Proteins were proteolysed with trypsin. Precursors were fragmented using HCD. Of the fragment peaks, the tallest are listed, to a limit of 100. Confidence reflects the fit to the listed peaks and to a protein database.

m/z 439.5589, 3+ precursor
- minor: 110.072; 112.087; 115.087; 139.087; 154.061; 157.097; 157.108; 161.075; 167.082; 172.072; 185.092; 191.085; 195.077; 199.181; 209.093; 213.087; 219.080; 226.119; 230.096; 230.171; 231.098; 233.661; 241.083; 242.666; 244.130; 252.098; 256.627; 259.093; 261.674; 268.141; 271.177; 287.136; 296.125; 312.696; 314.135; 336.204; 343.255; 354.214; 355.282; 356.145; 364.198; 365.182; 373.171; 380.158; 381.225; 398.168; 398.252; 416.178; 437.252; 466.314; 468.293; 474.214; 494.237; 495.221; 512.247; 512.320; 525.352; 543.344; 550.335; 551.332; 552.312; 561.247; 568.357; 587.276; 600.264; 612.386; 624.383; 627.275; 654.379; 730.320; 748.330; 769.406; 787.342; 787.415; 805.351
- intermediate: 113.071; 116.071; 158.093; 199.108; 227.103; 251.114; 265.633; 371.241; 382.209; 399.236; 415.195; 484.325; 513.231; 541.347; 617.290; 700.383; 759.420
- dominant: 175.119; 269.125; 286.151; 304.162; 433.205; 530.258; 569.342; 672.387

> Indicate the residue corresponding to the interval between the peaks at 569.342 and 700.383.
Subtraction gives 131.041, which matches the residue mass of methionine (M) (131.040).

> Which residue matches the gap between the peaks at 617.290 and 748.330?
The difference is 131.040, which corresponds to methionine (M), residue mass 131.040.

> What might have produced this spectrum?
ERLIGMSPEER (prob. 0.99)

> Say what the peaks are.
530.258 y4 | 569.342 b5 | 304.162 y2 | 175.119 y1 | 433.205 y3 | 672.387 a6 | 269.125 b2-NH3 | 286.151 b2 | 265.633 y4²⁺ | 617.290 y5 | 227.103 internal-PE | 541.347 a5 | 399.236 b3 | 700.383 b6 | 158.093 y1-NH3 | 199.108 internal-PE-CO | 484.325 a4 | 759.420 a7 | 371.241 a3 | 513.231 y4-NH3 | 415.195 y3-H2O | 382.209 b3-NH3 | 112.087 Imm-R-NH3 | 512.320 b4 | 268.141 b2-H2O | 157.097 internal-SP-CO | 287.136 y2-NH3 | 356.145 internal-PEE | 185.092 internal-SP | 551.332 b5-H2O | 416.178 y3-NH3 | 381.225 b3-H2O | 256.627 y4-H2O²⁺ | 167.082 internal-SP-H2O | 241.083 internal-EE-H2O | 805.351 y7 | 552.312 b5-NH3 | 157.108 y1-H2O | 512.247 y4-H2O | 219.080 internal-MS | 231.098 internal-EE-CO | 259.093 internal-EE | 209.093 internal-PE-H2O | 769.406 b7-H2O | 600.264 y5-NH3 | 748.330 y6 | 296.125 internal-SPE-H2O | 787.342 y7-H2O | 314.135 internal-SPE | 787.415 b7 | 191.085 internal-MS-CO | 730.320 y6-H2O

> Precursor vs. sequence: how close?
A theoretical m/z of 439.5591 puts the error at -0.4 ppm.

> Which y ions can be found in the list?
y1, y2, y3, y4, y5, y6 and y7.

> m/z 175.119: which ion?
Peak m/z 175.119 -> y1: the last residue (R), charge 1+.